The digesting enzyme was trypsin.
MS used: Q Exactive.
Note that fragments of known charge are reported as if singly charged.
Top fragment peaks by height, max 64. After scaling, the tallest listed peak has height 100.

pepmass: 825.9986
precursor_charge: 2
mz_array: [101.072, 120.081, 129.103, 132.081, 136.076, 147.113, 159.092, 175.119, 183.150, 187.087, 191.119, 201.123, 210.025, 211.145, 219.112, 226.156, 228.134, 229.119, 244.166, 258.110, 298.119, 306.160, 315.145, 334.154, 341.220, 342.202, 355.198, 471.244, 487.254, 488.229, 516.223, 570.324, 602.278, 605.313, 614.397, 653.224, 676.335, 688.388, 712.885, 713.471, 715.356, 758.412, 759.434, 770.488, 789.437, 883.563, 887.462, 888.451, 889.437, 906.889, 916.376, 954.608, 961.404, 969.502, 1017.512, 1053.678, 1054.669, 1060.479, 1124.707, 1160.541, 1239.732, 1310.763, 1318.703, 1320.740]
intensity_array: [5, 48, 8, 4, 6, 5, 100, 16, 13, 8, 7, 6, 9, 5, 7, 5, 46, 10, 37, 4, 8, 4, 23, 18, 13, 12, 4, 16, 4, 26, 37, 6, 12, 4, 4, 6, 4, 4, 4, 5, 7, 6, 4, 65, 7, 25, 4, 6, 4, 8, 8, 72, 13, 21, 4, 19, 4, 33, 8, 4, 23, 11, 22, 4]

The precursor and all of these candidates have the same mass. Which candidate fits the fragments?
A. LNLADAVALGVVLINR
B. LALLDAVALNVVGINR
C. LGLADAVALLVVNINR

Result: A, LNLADAVALGVVLINR. Matched b and y ions per candidate: 12 for A, 1 for B and 1 for C.

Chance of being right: 99%
Peak labels:
- 175.119: y1
- 228.134: b2
- 258.110: ADA internal
- 341.220: b3
- 614.397: y5
- 713.471: y6
- 770.488: y7
- 883.563: y8
- 954.608: y9
- 1053.678: y10
- 1124.707: y11
- 1239.732: y12
- 1310.763: y13